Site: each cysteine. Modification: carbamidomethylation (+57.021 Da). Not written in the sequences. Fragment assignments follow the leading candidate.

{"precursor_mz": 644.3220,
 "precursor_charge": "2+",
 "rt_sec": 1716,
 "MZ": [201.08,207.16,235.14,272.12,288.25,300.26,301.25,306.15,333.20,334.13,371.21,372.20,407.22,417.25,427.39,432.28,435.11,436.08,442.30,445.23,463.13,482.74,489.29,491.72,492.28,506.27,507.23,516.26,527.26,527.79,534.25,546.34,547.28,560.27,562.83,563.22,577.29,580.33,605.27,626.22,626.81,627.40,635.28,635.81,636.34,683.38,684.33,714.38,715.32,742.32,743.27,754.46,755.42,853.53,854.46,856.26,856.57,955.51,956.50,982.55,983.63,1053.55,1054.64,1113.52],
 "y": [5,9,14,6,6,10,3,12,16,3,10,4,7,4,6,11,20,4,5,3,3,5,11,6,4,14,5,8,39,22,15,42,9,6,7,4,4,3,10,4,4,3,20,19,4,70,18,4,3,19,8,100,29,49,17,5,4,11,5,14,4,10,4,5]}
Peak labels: y3 +SAR at 333.20, y4 +V at 432.28, y5 +N at 546.34, y6 +H at 683.38, y7 +A at 754.46, y8 +V at 853.53, y8++ at 427.39, y9 +E at 982.55, y10 +A at 1053.55, y10++ at 527.26, y11++ +A at 562.83, b2 +YA at 235.14, b3 +A at 306.15, b4 +E at 435.11, b5 +V at 534.25, b6 +A at 605.27, b7 +H at 742.32, b9 +NV at 955.51, b11 +SA at 1113.52, b3-H2O at 288.25, b4-H2O at 417.25, b5-H2O at 516.26, a2 at 207.16, a4 at 407.22, a5 at 506.27, a6 at 577.29, a7 at 714.38, prec-H2O++ at 635.28, b4 13C at 436.08, y5 13C at 547.28, y6 13C at 684.33, b7 13C at 743.27, y7 13C at 755.42, y8 13C at 854.46, b9 13C at 956.50, y9 13C at 983.63, y10 13C at 1054.64
Shortlist: {"YAAEVAHNVSAR": "99%"}
Modified residues: none
Chemical formula: C55H86N18O18
Monoisotopic mass: 1286.6367 Da
Mass error: -5.7 ppm
Share of listed intensity explained: 80%
Backbone bonds with an ion: 10 of 11
Source protein: 60S ribosomal protein L32 (AB1Y20_016503, A0AB34ICY6)
Position in protein: 93-104
Protein's organism: Prymnesium parvum

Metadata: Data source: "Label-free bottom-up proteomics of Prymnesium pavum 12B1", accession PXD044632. The sample under study is from Prymnesium parvum. Recorded for this sample: strain: 12B1; material: lyophilized cell pellet; extract: tryptic peptides (urea/SDS lysate). Digestion: trypsin. MS/MS on Orbitrap Fusion, fragmentation by CID. Fragment m/z values are accurate only to about 0.5.